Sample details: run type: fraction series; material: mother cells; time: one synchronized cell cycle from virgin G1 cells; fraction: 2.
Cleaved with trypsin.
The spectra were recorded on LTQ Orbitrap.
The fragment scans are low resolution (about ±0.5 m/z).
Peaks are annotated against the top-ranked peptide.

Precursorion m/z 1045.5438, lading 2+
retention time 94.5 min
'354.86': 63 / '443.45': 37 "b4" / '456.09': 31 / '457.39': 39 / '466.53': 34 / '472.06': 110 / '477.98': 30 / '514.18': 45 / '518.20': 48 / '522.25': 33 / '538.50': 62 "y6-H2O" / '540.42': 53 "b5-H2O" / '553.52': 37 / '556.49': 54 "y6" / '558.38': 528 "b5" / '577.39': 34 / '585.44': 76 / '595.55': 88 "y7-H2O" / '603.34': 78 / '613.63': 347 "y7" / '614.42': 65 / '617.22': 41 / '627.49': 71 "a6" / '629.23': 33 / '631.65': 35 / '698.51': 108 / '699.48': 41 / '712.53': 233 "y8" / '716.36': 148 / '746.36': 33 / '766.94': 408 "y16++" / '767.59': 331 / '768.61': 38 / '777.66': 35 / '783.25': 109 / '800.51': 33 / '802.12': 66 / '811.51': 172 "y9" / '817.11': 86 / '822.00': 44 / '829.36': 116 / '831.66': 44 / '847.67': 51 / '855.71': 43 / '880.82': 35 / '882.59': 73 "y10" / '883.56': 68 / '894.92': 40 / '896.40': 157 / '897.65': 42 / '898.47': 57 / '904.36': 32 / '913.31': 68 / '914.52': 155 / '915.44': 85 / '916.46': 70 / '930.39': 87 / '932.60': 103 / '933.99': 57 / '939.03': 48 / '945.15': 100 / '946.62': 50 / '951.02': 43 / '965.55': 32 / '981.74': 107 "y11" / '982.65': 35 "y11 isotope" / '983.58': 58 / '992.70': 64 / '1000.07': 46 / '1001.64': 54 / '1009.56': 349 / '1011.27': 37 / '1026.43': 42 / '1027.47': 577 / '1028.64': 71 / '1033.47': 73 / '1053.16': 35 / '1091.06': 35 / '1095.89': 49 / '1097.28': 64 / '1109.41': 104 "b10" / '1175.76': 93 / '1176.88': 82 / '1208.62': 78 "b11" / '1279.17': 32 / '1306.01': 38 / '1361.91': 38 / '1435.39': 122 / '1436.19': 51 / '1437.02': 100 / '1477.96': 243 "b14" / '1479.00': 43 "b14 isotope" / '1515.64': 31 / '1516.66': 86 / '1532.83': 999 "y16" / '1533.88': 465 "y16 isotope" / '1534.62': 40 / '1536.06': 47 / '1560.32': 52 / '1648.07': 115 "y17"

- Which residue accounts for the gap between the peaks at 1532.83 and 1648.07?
  The gap amounts to 115.24; the matching residue is aspartate (D) at residue mass 115.03.

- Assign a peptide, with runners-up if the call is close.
  TPEDDPPPFIVAVVGPPGTGK, 98%

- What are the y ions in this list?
  y6, y7, y8, y9, y10, y11, y16 and y17.

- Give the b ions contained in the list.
  b4, b5, b10, b11 and b14.

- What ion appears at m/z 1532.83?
  For m/z 1532.83, the assignment is y16: the last 16 residues (PPPFIVAVVGPPGTGK), charge 1+.

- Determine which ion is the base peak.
  The peak at m/z 1532.83 is y16: the last 16 residues (PPPFIVAVVGPPGTGK), charge 1+.